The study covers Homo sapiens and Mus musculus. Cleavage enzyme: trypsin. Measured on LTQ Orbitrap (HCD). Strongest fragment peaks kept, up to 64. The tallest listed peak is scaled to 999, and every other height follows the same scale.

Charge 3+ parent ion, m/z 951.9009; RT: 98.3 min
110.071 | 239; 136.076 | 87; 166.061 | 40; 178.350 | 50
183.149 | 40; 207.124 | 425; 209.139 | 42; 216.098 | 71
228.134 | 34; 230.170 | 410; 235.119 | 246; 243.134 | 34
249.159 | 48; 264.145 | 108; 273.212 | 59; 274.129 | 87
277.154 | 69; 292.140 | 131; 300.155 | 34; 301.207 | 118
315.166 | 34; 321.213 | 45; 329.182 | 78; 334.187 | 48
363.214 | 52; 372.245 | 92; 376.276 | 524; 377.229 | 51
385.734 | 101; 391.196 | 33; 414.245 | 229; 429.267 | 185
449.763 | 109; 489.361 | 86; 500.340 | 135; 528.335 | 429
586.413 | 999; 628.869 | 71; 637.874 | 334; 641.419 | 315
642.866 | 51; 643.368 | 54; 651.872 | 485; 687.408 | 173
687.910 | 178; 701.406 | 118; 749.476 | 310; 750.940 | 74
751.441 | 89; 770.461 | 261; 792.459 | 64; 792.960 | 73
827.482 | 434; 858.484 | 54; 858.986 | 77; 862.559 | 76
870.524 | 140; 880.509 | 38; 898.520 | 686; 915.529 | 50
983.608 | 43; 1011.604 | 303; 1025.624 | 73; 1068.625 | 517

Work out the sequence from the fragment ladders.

The precursor's neutral mass is 2852.681 Da, given m/z 951.9009 and charge 3+.

y ions in order from the C-terminus, measured from water plus a proton (19.018):
y1 376.276: +357.258 = K(+229.16)
y2 489.361: +113.085 = L/I
y3 586.413: +97.052 = P
y4 749.476: +163.063 = Y
y5 862.559: +113.083 = L/I
y6 1025.624: +163.065 = Y
From the last y ion up to MH+: 1828.06 = a stretch of undetermined residues

b series, read from the N-terminus, starting from a proton (1.007):
b1 301.207: +300.200 = A with the terminal +229.16
b2 372.245: +71.038 = A
b3 429.267: +57.022 = G
b4 528.335: +99.068 = V
b5 641.419: +113.084 = L/I
b6 770.461: +129.042 = E
b7 827.482: +57.021 = G
b8 898.520: +71.038 = A
b9 1011.604: +113.084 = L/I
b10 1068.625: +57.021 = G

b 1068.625 plus y 1025.624 differs from the neutral mass plus two protons by 760.45 = a stretch of undetermined residues

Reading, N- to C-terminus: (tmt)-AAGVLEGALG<760.45>YLYPLK(tmt) (unresolved stretches are given as masses). L is written for L/I.

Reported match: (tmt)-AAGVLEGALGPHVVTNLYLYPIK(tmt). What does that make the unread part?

Gap 760.45 -> PHVVTNL (760.423)
Calculated mass 2852.657 Da; observed 2852.681 Da.

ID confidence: 0.90
Peak identities:
586.413,y3
898.520,b8
376.276,y1
1068.625,b10
651.872,b12^2
827.482,b7
528.335,b4
207.124,internal-PH-CO
230.170,intact tag
641.419,b5
749.476,y4
1011.604,b9
770.461,b6
235.119,internal-PH
110.071,imm(H)
429.267,b3
870.524,a8
500.340,a4
292.140,internal-GPH
701.406,b13^2
301.207,b1
372.245,b2
751.441,b14^2 13C
136.076,imm(Y)
489.361,y2
329.182,internal-TNL
858.986,b16^2 13C
862.559,y5
750.940,b14^2
792.960,b15-H2O^2 13C
1025.624,y6
216.098,internal-TN
277.154,internal-LY
792.459,b15-H2O^2
273.212,a1
643.368,b12-H2O^2 13C
858.484,b16^2
642.866,b12-H2O^2
249.159,internal-LY-CO
334.187,internal-PHV
983.608,a9
880.509,b8-H2O
228.134,internal-NL
243.134,internal-LE
315.166,internal-VTN
300.155,internal-LEG
391.196,internal-NLY